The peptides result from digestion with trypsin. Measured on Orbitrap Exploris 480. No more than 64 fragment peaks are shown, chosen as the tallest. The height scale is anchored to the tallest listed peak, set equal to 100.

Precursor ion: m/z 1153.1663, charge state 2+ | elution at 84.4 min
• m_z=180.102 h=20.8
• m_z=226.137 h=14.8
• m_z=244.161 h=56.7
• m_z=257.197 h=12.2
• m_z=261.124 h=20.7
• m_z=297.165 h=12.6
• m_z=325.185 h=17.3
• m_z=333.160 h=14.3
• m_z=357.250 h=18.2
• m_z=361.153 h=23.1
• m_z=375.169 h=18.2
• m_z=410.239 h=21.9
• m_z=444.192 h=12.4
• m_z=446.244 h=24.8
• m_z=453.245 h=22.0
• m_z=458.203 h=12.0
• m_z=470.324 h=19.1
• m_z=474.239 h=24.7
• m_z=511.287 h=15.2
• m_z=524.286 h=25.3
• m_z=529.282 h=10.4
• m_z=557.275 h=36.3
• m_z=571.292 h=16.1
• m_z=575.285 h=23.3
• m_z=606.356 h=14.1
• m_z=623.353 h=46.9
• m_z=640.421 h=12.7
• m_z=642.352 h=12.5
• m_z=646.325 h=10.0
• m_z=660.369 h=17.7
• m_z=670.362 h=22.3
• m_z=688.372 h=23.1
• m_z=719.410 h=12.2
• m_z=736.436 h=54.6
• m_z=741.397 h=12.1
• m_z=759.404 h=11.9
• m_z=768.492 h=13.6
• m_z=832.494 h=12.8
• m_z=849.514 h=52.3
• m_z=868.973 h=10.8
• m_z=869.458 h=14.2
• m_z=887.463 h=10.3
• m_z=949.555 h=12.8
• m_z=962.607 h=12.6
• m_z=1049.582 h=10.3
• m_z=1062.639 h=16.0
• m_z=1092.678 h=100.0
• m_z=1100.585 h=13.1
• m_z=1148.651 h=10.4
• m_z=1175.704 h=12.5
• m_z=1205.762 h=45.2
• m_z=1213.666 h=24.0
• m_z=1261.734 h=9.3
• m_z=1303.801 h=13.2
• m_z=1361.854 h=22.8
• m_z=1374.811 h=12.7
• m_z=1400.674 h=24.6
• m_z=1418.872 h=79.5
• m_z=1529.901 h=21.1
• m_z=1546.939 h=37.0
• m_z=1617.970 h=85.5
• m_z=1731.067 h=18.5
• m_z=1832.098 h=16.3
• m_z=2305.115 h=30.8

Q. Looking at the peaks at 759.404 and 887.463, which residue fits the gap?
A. With a residue mass of 128.059, glutamine (Q) matches the gap of 128.059.

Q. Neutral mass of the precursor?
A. Neutral mass = 2 × (m/z − 1.00728) = 2304.318 Da.

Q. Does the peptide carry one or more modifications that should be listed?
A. Yes, this peptide carries oxidation on M2.

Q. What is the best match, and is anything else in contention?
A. LM[Oxidation]GGVTIAQGGVLPNIQAVLLPK, probability 0.99

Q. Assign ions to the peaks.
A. 1092.678 y10 | 1617.970 y16 | 1418.872 y14 | 244.161 y2 | 623.353 int. PNIQAV | 1205.762 y11 | 1546.939 y15 | 557.275 b6-H2O | 524.286 int. PNIQA | 446.244 a5 | 474.239 b5 | 1213.666 b13 | 575.285 b6 | 361.153 int. M[Oxidation]GGV | 688.372 b7 | 1361.854 y13 | 670.362 b7-H2O | 453.245 int. PNIQ | 410.239 b5-CH4SO | 1529.901 y15-NH3 | 261.124 b2 | 470.324 y4 | 1731.067 y17 | 375.169 b4 | 357.250 y3 | 325.185 int. LPN | 1832.098 y18 | 511.287 b6-CH4SO | 869.458 b9-H2O | 768.492 y7 | 1100.585 b12 | 741.397 b8-H2O | 759.404 b8 | 887.463 b9

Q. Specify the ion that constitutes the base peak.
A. The identity of the m/z 1092.678 peak is y10: the last 10 residues (PNIQAVLLPK), charge 1+.

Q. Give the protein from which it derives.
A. Histone H2A (EOD39_11529, A0A444UNK7, Acipenser ruthenus), residues 97 to 119 (other genes whose proteins hold it: 6).

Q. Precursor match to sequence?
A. We calculate m/z 1153.1692, so the error is -2.5 ppm.